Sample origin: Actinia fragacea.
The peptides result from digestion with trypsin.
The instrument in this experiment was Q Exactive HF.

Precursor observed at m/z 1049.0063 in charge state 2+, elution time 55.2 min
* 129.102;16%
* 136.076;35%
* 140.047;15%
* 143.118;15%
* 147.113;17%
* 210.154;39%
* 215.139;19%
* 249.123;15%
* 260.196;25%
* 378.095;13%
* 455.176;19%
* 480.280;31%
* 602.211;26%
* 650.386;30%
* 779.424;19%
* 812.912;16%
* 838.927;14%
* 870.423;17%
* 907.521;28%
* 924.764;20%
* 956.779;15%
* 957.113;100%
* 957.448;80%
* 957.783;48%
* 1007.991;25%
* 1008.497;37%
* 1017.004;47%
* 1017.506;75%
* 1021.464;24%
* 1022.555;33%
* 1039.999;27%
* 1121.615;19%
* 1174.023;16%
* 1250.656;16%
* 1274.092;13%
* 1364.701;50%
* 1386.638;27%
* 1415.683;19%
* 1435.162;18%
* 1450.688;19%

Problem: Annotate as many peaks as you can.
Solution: y1 +K (147.113) | y2 +I (260.196) | y4 +GY (480.280) | y6 +GL (650.386) | y7 +E (779.424) | y8 +K (907.521) | y9 +D (1022.555) | y10 +V (1121.615) | y11 +E (1250.656) | y12 +N (1364.701) | y14 2+ +M[+15.9949]I (812.912) | y15 2+ +D (870.423) | y1-H2O (129.102) | b4-H2O (455.176) | b5-H2O (602.211) | a2 (215.139) | precursor-CH4SO 2+ (1017.004) | precursor-H2O 2+ (1039.999) | int(DDM[+15.9949]) (378.095) | imm(Y) (136.076) | precursor-CH4SO 2+ M+1 (1017.506)

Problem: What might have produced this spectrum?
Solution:
1. ELDDM[+15.9949]INEVDKEGLGYIK (near certain, 99%)

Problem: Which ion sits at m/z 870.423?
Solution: The signal at m/z 870.423 is annotated y15 2+: the last 15 residues (DMINEVDKEGLGYIK), charge 2+.

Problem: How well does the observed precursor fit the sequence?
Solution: theoretical_mz=1049.0065; error=-0.1 ppm.

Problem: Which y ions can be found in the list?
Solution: y1, y2, y4, y6, y7, y8, y9, y10, y11, y12, y14 and y15.